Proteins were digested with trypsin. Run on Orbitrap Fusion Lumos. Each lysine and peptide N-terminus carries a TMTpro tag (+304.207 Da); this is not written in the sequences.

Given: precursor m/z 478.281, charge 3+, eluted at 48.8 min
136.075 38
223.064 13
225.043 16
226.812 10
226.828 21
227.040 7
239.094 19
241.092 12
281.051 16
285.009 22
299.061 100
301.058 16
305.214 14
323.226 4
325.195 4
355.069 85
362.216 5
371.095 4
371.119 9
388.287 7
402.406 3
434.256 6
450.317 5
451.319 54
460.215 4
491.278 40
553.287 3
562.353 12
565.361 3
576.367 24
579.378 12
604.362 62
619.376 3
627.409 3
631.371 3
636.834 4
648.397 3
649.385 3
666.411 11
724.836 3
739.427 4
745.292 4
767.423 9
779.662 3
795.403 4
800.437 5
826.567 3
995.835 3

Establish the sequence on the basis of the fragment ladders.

Precursor m/z = 478.281, charge = 3+, neutral mass = 1431.821 Da.

y ions read from the C-terminal end; the starting point is water plus a proton (19.018):
y1 451.319: +432.301 = K(+304.21)
y2 579.378: +128.059 = Q
y3 666.411: +87.033 = S
MH+ minus the last y ion: 766.42 = an unread stretch

From a start of one proton (1.007), the b ions read from the N-terminal end:
b1 434.256: +433.249 = E with the terminal +304.21
b2 491.278: +57.022 = G
b3 604.362: +113.084 = L/I
b4 767.423: +163.061 = Y
End of the b ladder to MH+ - H2O: 647.39 = an unread stretch

With a calculated mass of 1431.822 Da, EGLYSQK is the matched peptide. The steps do not tell L from I, so the letters chosen there are not shown by the ladders.

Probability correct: 98%
Ions assigned:
y1	451.319
y2	579.378
y3	666.411
b1	434.256
b2	491.278
b3	604.362
b4	767.423
y2-17	562.353
y3-18	648.397
y3-17	649.385
y3-17^2	325.195
a3	576.367
a4	739.427
imm. Y	136.075
intact tag	305.214